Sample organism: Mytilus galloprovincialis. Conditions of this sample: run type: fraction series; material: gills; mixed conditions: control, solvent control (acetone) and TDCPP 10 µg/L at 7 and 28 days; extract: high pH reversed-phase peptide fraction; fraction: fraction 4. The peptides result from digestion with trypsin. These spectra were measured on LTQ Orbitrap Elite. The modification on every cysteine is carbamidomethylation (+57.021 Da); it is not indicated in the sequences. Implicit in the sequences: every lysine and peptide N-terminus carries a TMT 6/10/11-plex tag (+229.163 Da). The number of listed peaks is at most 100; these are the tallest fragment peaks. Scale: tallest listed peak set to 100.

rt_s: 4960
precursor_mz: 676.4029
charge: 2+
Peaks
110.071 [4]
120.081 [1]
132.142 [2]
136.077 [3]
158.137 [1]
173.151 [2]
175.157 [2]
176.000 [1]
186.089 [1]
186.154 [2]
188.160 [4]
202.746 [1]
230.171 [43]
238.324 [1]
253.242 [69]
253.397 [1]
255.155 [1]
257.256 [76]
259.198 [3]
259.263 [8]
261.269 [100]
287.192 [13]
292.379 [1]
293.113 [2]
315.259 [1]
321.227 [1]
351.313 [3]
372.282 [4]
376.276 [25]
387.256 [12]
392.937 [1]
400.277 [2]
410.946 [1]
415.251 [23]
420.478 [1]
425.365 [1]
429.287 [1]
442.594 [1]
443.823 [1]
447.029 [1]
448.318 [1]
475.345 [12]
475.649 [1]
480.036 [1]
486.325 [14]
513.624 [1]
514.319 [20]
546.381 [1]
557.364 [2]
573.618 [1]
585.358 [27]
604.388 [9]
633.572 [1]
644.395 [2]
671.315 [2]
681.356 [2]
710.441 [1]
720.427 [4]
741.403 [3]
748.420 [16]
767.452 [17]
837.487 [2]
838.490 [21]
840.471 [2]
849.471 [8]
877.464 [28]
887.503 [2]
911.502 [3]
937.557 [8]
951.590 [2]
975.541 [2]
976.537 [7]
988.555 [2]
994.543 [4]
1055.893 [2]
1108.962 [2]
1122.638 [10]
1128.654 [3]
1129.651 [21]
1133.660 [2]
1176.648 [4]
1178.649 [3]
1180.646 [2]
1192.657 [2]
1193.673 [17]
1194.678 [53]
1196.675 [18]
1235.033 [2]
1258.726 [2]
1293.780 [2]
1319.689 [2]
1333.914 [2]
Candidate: GQVAYEVK
Confidence in the match: 99%
Mods: only the fixed ones
Molecular formula: C56[13C]8H104N12[15N]2O17
Precursor error: -0.0 ppm
Share of listed intensity explained: 39%
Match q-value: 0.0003
Source protein: Heterogeneous nuclear ribonucleoprotein U-like protein 1 (MGAL_10B089237, A0A8B6GMB0)
Position in protein: 279-286
Residues whose order the peaks leave open: none
Peaks accounted for:
m/z 136.077: Y immonium
m/z 230.171: cleaved tag
m/z 259.198: a1
m/z 287.192: b1
m/z 376.276: y1
m/z 387.256: a2
m/z 415.251: b2
m/z 475.345: y2
m/z 486.325: a3
m/z 514.319: b3
m/z 557.364: a4
m/z 585.358: b4
m/z 604.388: y3
m/z 720.427: a5
m/z 748.420: b5
m/z 767.452: y4
m/z 838.490: y5
m/z 849.471: a6
m/z 877.464: b6
m/z 937.557: y6
m/z 976.537: b7